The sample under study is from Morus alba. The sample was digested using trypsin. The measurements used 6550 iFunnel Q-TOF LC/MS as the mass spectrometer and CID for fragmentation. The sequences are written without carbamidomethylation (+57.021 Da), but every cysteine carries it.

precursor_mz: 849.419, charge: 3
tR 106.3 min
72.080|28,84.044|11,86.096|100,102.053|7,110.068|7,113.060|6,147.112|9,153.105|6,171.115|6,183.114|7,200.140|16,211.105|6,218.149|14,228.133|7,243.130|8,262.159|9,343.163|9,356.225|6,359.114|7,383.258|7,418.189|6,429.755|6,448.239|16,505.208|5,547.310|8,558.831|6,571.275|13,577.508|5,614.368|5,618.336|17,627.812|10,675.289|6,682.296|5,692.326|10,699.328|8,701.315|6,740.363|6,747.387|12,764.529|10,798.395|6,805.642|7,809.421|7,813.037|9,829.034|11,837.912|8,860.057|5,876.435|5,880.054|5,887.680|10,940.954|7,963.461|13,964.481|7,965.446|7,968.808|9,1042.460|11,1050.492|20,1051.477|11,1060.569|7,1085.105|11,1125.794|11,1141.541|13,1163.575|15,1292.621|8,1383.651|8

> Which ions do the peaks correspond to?
86.10: immonium L/I, 72.08: immonium V, 1050.49: y10, 618.34: y6, 448.24: y4, 200.14: a2, 1163.58: y11, 218.15: y2, 963.46: y9, 1141.54: b10, 747.39: y7, 84.04: immonium E-H2O, 1042.46: b9, 343.16: b3, 147.11: y1, 699.33: b6, 1292.62: y12, 547.31: y5, 1383.65: b12, 228.13: b2, 102.05: immonium E, 211.11: b2-NH3, 798.40: b7, 682.30: b6-NH3, 876.44: y8

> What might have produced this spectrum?
NLDQDIVDEVIEISSEEAVETAK
P(correct): 0.99
Not ruled out: none close